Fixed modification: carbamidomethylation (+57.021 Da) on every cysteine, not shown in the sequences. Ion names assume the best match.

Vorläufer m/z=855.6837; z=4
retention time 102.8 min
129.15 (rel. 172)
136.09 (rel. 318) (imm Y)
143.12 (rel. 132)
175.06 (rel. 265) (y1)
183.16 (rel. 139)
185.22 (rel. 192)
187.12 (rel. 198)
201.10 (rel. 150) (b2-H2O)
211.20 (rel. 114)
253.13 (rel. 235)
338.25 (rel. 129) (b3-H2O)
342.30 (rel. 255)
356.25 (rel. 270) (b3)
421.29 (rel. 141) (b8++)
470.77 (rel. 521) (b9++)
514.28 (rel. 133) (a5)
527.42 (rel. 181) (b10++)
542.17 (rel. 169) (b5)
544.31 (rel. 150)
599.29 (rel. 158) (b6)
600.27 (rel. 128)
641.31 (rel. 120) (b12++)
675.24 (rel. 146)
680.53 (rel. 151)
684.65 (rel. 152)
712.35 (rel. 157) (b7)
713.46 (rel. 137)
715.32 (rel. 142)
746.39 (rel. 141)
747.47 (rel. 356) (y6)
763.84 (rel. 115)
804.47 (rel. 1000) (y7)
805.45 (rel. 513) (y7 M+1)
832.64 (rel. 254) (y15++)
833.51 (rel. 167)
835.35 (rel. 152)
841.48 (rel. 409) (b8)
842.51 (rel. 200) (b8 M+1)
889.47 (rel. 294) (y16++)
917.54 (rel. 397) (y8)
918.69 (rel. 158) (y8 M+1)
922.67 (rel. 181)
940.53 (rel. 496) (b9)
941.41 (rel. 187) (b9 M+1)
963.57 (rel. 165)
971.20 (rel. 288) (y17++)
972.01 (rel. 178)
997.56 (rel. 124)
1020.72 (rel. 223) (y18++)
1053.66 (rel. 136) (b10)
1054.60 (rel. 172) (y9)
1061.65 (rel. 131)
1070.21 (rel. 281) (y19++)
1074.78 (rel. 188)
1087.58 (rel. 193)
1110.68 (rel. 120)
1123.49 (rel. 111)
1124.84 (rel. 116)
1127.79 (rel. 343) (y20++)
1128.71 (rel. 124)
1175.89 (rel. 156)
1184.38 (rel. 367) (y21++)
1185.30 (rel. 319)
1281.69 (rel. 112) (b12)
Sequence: AFHDAGIEVILDVVYNHTAEGNHLGPTINFR
Est. probability: 99%
Share of listed intensity explained: 63%
Cleavages seen: 18 of 30
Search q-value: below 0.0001
Protein match: Glycogen debranching enzyme GlgX (glgX, A0QX62)
Taxon: Mycolicibacterium smegmatis

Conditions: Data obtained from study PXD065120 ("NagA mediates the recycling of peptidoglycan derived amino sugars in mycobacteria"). Sample species: Mycolicibacterium smegmatis. Sample details: material: whole cells; medium: Middlebrook 7H9; time: mid-exponential phase (OD600 0.8); genotype: wild type. Proteolysis was carried out with trypsin. MS/MS acquired on Orbitrap Fusion. Fragment masses are of low resolution, good to about 0.5 m/z.